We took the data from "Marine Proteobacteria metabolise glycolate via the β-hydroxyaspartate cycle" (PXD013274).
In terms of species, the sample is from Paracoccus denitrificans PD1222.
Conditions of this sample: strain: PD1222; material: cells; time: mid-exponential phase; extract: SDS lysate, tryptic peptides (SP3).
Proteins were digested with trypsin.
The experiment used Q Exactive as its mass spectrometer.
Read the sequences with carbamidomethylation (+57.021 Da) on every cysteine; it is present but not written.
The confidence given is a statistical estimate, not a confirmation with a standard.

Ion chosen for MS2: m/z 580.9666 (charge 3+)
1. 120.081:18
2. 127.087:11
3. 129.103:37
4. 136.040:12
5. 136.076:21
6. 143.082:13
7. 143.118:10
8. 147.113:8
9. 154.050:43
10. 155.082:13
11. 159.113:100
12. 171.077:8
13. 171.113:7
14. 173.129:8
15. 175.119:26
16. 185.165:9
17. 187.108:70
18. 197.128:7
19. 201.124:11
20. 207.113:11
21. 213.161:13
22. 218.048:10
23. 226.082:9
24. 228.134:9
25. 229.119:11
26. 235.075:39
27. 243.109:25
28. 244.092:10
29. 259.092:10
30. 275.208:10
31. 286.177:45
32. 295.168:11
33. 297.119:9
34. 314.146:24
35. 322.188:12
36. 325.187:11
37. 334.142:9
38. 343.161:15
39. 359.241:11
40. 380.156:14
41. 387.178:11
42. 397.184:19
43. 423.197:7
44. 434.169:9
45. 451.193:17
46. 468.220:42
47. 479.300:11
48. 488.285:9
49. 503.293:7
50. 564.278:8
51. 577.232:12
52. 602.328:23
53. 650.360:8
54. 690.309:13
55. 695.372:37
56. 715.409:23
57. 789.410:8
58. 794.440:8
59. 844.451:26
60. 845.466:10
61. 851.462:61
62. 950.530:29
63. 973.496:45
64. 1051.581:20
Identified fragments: 120.081 is imm F, 129.103 is y1-H2O, 147.113 is y1, 171.077 is b2-CH4SO, 235.075 is b2, 275.208 is y2, 334.142 is b3, 343.161 is int VEN, 479.300 is y4, 577.232 is b5, 690.309 is b6, 695.372 is y6, 794.440 is y7, 851.462 is y8, 950.530 is y9, 1051.581 is y10
Ranking:
1. SM(ox)VENLTVGVSEGFKK (confidence 0.99)
Chemical formula: C75H125N19O26S; Calculated monoisotopic mass: 1739.8764 Da; Precursor error: +0.9 ppm; Matched intensity: 28%; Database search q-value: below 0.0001; Protein: Large ribosomal subunit protein uL6 (rplF, A1B042); Precursor neutral mass: 1739.878 Da; Residues the ladder does not order: S1-M2, E4-N5, S11-E12, G13-F14